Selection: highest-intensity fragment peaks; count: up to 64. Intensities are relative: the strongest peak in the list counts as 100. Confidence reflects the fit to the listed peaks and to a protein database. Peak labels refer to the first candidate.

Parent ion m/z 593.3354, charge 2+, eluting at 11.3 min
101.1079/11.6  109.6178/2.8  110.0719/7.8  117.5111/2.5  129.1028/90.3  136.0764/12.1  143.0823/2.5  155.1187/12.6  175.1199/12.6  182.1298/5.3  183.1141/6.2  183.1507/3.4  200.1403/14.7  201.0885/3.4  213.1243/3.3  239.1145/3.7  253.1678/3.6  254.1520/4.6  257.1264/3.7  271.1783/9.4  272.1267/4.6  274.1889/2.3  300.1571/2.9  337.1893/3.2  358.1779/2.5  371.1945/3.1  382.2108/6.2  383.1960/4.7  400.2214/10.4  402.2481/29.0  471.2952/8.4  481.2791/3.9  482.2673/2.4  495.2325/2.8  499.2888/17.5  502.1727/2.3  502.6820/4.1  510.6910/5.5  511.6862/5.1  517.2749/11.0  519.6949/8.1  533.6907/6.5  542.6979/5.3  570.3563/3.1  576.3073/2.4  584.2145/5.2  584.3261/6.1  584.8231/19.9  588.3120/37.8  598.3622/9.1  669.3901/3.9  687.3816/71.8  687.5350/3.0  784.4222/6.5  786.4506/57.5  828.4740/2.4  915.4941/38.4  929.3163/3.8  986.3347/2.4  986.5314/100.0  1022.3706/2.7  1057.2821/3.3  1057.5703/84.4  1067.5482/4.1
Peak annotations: y1 +R at 175.1199, y2 +V at 274.1889, y3 +Q at 402.2481, y4 +D at 517.2749, y5 +A at 588.3120, y6 +V at 687.3816, y7 +V at 786.4506, y8 +E at 915.4941, y9 +A at 986.5314, y10 +A at 1057.5703, b2 +KA at 200.1403, b3 +A at 271.1783, b4 +E at 400.2214, b5 +V at 499.2888, b6 +V at 598.3622, b7 +A at 669.3901, b8 +D at 784.4222, b2-H2O at 182.1298, b2-NH3 at 183.1141, b3-H2O at 253.1678, b3-NH3 at 254.1520, b4-H2O at 382.2108, b4-NH3 at 383.1960, b5-H2O at 481.2791, b5-NH3 at 482.2673, a1 at 101.1079, a5 at 471.2952, precursor-H2O²⁺ at 584.3261, precursor-NH3²⁺ at 584.8231, int(AA) at 143.0823, int(AE) at 201.0885, int(AAE) at 272.1267, int(AEV) at 300.1571, int(AAEV) at 371.1945
First choice: KAAEVVADQVR
Confidence: high, 99%
Alternatives: none in contention
Modified residues: none
Elemental formula: C50H88N16O17
Calculated monoisotopic mass: 1184.6513 Da
Mass error: +4.1 ppm
Matched intensity: 74%
Backbone bonds with an ion: 10 of 10
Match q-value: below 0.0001
Protein match: Single-stranded DNA-binding protein (ssb, A0A6N7IU33)
Location: 91-101
Precursor neutral mass: 1184.656 Da
Residues whose order the peaks leave open: none

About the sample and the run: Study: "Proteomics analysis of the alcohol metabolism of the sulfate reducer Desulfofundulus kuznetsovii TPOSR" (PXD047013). The specimen is from Desulfofundulus sp. TPOSR. Sample conditions: strain: TPOSR (DSM 110707); genome: GCF_011393055.1; material: cells; treatment: lactate (20 mM) as electron donor; time: mid-exponential phase. Digestion of the proteins employed trypsin. Spectra were recorded on Orbitrap Exploris 480 using HCD fragmentation.